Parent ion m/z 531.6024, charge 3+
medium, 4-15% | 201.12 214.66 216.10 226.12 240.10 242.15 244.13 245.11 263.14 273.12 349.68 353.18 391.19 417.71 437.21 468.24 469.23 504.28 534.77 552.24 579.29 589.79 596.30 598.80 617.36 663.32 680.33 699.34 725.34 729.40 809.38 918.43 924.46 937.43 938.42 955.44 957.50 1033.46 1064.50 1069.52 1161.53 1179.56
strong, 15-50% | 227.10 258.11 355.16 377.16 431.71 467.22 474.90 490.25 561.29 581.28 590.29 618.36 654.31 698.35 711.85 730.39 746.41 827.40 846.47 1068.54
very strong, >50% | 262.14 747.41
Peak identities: 262.14 [y2 +DK]; 377.16 [y3 +D]; 490.25 [y4 +I]; 561.29 [y5 +A]; 698.35 [y6 +H]; 349.68 [y6++]; 827.40 [y7 +E]; 955.44 [y8 +Q]; 1068.54 [y9 +L]; 534.77 [y9++]; 598.80 [y10++ +Q]; 663.32 [y11++ +E]; 711.85 [y12++ +P]; 474.90 [y12+++]; 244.13 [y2-H2O]; 245.11 [y2-NH3]; 680.33 [y6-H2O]; 809.38 [y7-H2O]; 937.43 [y8-H2O]; 938.42 [y8-NH3]; 469.23 [y8-H2O++]; 1179.56 [y10-NH3]; 589.79 [y10-H2O++]; 590.29 [y10-NH3++]; 654.31 [y11-H2O++]; 240.10 [internal-EQ-H2O]; 242.15 [internal-QL]; 258.11 [internal-EQ]; 355.16 [internal-PEQ]
Suggested sequence: GLPEQLQEHAIDDK
Chance of being right: 99%
Elemental formula: C68H109N19O25
Monoisotopic mass: 1591.7842 Da
Precursor error: +0.7 ppm
Matched intensity: 52%
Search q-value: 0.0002
Source protein: Scaffold attachment factor B (Safb, A6KQX0)
Stretches of unproven order: G1-L2, D13-K14

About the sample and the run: Material from Rattus norvegicus was analysed. Enzyme used for proteolysis: trypsin. Instrument: Q Exactive HF-X.